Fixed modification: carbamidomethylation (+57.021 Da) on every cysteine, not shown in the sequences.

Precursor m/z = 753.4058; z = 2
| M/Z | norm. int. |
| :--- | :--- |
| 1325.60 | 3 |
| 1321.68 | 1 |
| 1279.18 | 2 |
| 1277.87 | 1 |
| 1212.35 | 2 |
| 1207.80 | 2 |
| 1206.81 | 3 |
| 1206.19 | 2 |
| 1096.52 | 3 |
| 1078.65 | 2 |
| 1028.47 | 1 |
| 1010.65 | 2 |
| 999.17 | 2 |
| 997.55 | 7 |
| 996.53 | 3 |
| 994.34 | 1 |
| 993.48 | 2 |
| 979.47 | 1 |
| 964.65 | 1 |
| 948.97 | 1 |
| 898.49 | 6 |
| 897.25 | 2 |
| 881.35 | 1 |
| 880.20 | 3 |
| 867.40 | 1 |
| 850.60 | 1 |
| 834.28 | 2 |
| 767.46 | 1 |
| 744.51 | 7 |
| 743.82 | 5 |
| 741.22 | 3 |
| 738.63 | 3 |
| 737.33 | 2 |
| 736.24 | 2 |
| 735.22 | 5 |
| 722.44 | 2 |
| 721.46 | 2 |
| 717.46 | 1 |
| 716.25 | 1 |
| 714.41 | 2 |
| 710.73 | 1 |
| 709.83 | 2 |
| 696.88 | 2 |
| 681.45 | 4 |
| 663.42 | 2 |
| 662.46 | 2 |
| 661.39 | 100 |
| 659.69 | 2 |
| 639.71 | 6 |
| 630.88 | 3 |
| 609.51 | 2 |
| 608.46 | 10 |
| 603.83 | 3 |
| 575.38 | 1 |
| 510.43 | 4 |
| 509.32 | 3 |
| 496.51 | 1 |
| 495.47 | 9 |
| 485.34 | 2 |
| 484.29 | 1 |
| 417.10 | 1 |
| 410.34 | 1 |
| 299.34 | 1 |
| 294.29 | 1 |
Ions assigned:
m/z 509.32: b6
m/z 510.43: y4
m/z 608.46: b7
m/z 609.51: b7 isotope
m/z 661.39: y12^2
m/z 721.46: y6-17
m/z 738.63: y6
m/z 744.51: precursor-18^2
m/z 898.49: y7
m/z 996.53: b10
m/z 997.55: y8
m/z 1078.65: y9-18
m/z 1096.52: y9
m/z 1206.81: y11-18
m/z 1207.80: y11-18 isotope
m/z 1325.60: b13
Peptide: IAPGAVVCVESEIR(+6) (99%)
Modifications: a heavy SILAC label on R14 | Error: -3.0 ppm | Explained intensity: 61% | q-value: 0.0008 | From protein: Dynactin subunit 6 (Dctn6, Q9WUB4) | Neutral mass: 1504.797 Da

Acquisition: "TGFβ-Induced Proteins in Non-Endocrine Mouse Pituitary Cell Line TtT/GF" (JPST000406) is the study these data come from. This sample is of Mus musculus origin. Recorded for this sample: strain: TtT/GF; material: cultured cells; silac mix: vehicle (light) and SB431542 TGFβ receptor I inhibitor (heavy); fraction: fraction 4. Digestion: trypsin. Tandem mass spectra were obtained on LTQ Orbitrap. Low-resolution MS/MS; allow 0.5 m/z on fragment masses.